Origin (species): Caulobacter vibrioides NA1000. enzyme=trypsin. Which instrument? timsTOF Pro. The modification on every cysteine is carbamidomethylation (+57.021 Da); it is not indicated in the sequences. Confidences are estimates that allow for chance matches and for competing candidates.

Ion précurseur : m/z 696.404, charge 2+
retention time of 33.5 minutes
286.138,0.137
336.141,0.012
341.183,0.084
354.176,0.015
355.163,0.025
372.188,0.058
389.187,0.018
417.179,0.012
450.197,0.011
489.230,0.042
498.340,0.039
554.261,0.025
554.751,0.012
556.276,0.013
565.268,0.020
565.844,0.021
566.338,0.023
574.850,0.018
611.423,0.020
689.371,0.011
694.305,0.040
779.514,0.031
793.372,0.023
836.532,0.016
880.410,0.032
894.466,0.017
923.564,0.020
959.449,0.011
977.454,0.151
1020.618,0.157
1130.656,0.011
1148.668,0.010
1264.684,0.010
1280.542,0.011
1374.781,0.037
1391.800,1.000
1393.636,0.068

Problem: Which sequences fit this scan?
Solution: KDQPSGPALPIIR [99%]

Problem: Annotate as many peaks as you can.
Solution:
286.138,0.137 n/a
336.141,0.012 n/a
341.183,0.084 n/a
354.176,0.015 b3-H2O
355.163,0.025 b3-NH3
372.188,0.058 b3
389.187,0.018 n/a
417.179,0.012 n/a
450.197,0.011 n/a
489.230,0.042 n/a
498.340,0.039 y4
554.261,0.025 n/a
554.751,0.012 n/a
556.276,0.013 b5
565.268,0.020 n/a
565.844,0.021 n/a
566.338,0.023 n/a
574.850,0.018 n/a
611.423,0.020 y5
689.371,0.011 n/a
694.305,0.040 n/a
779.514,0.031 y7
793.372,0.023 n/a
836.532,0.016 y8
880.410,0.032 n/a
894.466,0.017 b9
923.564,0.020 y9
959.449,0.011 n/a
977.454,0.151 n/a
1020.618,0.157 y10
1130.656,0.011 y11-H2O
1148.668,0.010 y11
1264.684,0.010 n/a
1280.542,0.011 n/a
1374.781,0.037 n/a
1391.800,1.000 p
1393.636,0.068 n/a
Probable co-eluting peptide: LGDMPSVESMAEK (2+), giving 286.138 is b3, 417.179 is b4, 565.268 is y5, 694.305 is y6, 793.372 is y7, 880.410 is y8, 977.454 is y9, 1280.542 is y12